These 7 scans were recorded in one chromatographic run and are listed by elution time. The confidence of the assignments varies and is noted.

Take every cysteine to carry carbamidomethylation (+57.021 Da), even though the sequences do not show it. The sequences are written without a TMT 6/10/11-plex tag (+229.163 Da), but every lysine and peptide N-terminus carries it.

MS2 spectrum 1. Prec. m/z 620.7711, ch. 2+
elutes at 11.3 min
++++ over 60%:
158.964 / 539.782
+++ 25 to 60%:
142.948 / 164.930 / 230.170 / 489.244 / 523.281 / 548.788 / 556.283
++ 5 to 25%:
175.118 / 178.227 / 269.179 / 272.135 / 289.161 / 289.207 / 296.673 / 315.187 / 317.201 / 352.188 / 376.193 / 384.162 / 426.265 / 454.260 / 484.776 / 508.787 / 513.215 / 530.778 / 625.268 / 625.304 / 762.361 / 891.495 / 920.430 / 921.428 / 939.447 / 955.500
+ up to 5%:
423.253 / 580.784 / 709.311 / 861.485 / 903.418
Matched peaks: 175.118 -> y1 | 289.161 -> y2 | 376.193 -> y3 | 317.201 -> b1 | 454.260 -> b2 | 272.135 -> y2-NH3 | 556.283 -> y5-CH4SO | 523.281 -> b3-H3PO4 | 289.207 -> a1 | 426.265 -> a2 | 230.170 -> intact tag
Candidates: {"SHS[+79.9663]PM[+15.9949]SNR": "98%"}
Modified residues: phosphorylation on S3 and oxidation on M5; Theoretical neutral mass: 1239.5270 Da; Organism: Homo sapiens; Precursor neutral mass: 1239.528 Da

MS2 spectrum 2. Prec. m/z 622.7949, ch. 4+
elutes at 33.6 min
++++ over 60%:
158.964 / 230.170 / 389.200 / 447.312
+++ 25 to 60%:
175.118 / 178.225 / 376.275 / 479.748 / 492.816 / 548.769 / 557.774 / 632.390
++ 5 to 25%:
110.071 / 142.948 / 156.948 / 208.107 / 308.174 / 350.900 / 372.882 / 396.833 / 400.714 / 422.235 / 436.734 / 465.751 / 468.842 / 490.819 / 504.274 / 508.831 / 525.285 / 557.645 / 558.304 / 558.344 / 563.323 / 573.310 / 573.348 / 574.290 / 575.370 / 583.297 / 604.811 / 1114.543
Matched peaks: 376.275 -> y1 | 447.312 -> y2 | 575.370 -> y3 | 632.390 -> y4 | 308.174 -> b3++ | 400.714 -> b5++ | 479.748 -> b7++ | 558.344 -> y3-NH3 | 1114.543 -> b9-H3PO4 | 557.774 -> b9-H3PO4++ | 230.170 -> intact tag
Candidates: {"RNDGQASSS[+79.9663]PPSESM[+15.9949]GQAK": "70%", "RNDGQASS[+79.9663]SPPSESM[+15.9949]GQAK": "15%"}
Organism: Homo sapiens; Precursor neutral mass: 2487.150 Da

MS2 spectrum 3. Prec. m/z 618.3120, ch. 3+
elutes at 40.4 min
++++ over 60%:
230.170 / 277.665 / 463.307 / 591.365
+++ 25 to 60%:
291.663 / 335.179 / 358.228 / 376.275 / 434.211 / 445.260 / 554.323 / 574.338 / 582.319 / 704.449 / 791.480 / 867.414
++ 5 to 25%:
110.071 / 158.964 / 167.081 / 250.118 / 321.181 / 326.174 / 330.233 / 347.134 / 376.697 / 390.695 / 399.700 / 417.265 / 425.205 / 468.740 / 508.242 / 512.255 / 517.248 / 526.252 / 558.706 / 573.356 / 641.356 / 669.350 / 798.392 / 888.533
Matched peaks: 376.275 -> y1 | 463.307 -> y2 | 591.365 -> y3 | 704.449 -> y4 | 791.480 -> y5 | 888.533 -> y6 | 358.228 -> b1 | 445.260 -> b2 | 582.319 -> b3 | 291.663 -> b3++ | 669.350 -> b4 | 335.179 -> b4++ | 798.392 -> b5 | 399.700 -> b5++ | 573.356 -> y3-H2O | 574.338 -> y3-NH3 | 326.174 -> b4-H2O++ | 390.695 -> b5-H2O++ | 867.414 -> b6-H3PO4 | 434.211 -> b6-H3PO4++ | 526.252 -> b8-H3PO4++ | 330.233 -> a1 | 417.265 -> a2 | 554.323 -> a3 | 641.356 -> a4 | 110.071 -> immonium H | 230.170 -> intact tag
Candidates: {"QSHSES[+79.9663]PSLQSK": "99%"}
Modified residues: phosphorylation on S6; Theoretical neutral mass: 1851.9134 Da; Organism: Homo sapiens; Precursor neutral mass: 1851.914 Da

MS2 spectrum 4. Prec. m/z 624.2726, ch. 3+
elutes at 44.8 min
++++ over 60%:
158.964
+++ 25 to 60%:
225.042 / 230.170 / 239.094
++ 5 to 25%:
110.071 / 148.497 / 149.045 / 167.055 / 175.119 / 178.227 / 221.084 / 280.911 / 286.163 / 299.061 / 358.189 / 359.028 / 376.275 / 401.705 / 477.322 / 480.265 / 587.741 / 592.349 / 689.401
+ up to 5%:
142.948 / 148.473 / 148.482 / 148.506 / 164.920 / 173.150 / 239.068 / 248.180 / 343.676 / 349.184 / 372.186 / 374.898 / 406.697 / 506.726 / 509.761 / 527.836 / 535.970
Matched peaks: 376.275 -> y1 | 477.322 -> y2 | 592.349 -> y3 | 689.401 -> y4 | 480.265 -> b2 | 506.726 -> y7-H2O++ | 343.676 -> b4-H3PO4++ | 372.186 -> b5-H3PO4++ | 110.071 -> immonium H | 230.170 -> intact tag
Candidates: {"YSHS[+79.9663]GSSS[+79.9663]PDTK": "55%", "YSHS[+79.9663]GSS[+79.9663]SPDTK": "25%", "YSHS[+79.9663]GS[+79.9663]SSPDTK": "15%"}
Organism: Homo sapiens; Precursor neutral mass: 1869.796 Da

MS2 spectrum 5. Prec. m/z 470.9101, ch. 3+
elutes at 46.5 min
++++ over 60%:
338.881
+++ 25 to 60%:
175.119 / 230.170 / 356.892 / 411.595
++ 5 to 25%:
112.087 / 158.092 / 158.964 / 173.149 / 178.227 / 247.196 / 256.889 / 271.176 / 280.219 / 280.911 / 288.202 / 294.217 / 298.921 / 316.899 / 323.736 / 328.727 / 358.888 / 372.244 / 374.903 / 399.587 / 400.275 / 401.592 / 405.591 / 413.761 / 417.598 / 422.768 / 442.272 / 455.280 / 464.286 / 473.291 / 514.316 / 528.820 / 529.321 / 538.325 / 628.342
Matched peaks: 175.119 -> y1 | 288.202 -> y2 | 294.217 -> b1++ | 158.092 -> y1-NH3 | 271.176 -> y2-NH3 | 328.727 -> b2-H3PO4++ | 372.244 -> b3-H3PO4++ | 422.768 -> b4-H3PO4++ | 112.087 -> immonium R-NH3 | 230.170 -> intact tag
Candidates: {"KS[+79.9663]STT[+79.9663]LR": "60%", "KS[+79.9663]ST[+79.9663]TLR": "15%", "KSS[+79.9663]TT[+79.9663]LR": "10%", "KS[+79.9663]S[+79.9663]TTLR": "5%"}
Organism: Homo sapiens; Precursor neutral mass: 1409.708 Da

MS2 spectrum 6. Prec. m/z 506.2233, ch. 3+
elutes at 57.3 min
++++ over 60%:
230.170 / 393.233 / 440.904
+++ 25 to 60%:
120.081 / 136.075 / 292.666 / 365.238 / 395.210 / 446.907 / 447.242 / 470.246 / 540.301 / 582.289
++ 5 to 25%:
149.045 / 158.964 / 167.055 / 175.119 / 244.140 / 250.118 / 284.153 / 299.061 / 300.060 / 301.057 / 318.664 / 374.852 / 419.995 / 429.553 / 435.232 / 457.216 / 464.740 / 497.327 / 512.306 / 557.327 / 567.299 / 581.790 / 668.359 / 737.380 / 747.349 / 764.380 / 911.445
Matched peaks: 175.119 -> y1 | 393.233 -> b1 | 540.301 -> b2 | 668.359 -> b3 | 244.140 -> y2-H3PO4 | 292.666 -> y5-H3PO4++ | 737.380 -> b4-H3PO4 | 365.238 -> a1 | 512.306 -> a2 | 120.081 -> immonium F | 136.075 -> immonium Y | 230.170 -> intact tag
Candidates: {"YFQS[+79.9663]PSRS[+79.9663]R": "85%", "YFQS[+79.9663]PS[+79.9663]RSR": "10%"}
Modified residues: phosphorylation on S4 and phosphorylation on S8; Theoretical neutral mass: 1515.6475 Da; Organism: Homo sapiens; Precursor neutral mass: 1515.648 Da

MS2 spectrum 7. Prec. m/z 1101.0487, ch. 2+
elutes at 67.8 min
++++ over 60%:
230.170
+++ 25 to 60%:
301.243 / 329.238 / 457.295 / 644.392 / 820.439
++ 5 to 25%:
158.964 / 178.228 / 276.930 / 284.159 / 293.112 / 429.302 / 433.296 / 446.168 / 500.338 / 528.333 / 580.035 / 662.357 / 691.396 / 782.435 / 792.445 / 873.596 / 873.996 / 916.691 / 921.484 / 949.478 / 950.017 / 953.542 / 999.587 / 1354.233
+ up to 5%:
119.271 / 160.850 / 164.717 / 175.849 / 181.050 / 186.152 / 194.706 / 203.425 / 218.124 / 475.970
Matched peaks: 433.296 -> y2 | 644.392 -> y4 | 329.238 -> b1 | 457.295 -> b2 | 528.333 -> b3 | 691.396 -> b4 | 820.439 -> b5 | 949.478 -> b6 | 301.243 -> a1 | 429.302 -> a2 | 500.338 -> a3 | 792.445 -> a5 | 921.484 -> a6 | 284.159 -> int(PSV) | 293.112 -> int(YE) | 230.170 -> intact tag
Candidates: {"VQAYEEPSVASS[+79.9663]PNGK": "75%", "VQAYEEPSVAS[+79.9663]SPNGK": "15%", "VQAYEEPS[+79.9663]VASSPNGK": "10%"}
Organism: Homo sapiens; Precursor neutral mass: 2200.083 Da

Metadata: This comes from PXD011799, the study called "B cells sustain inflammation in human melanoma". The sample was prepared from Homo sapiens. The study asks how melanoma-secreted factors change tumor-associated and peripheral blood B cells. EBV-immortalized B cells from melanoma patients were cultured in autologous melanoma-conditioned medium or control (mock) medium and profiled by TMT-labelled proteomics and phosphoproteomics alongside RNA-seq. Conditions of this sample: material: EBV-immortalized B cells (peripheral blood and tumor-associated); extract: TiO2 phosphopeptide enrichment; fraction: 9. The protease here was trypsin. Instrument: Orbitrap Fusion Lumos, HCD.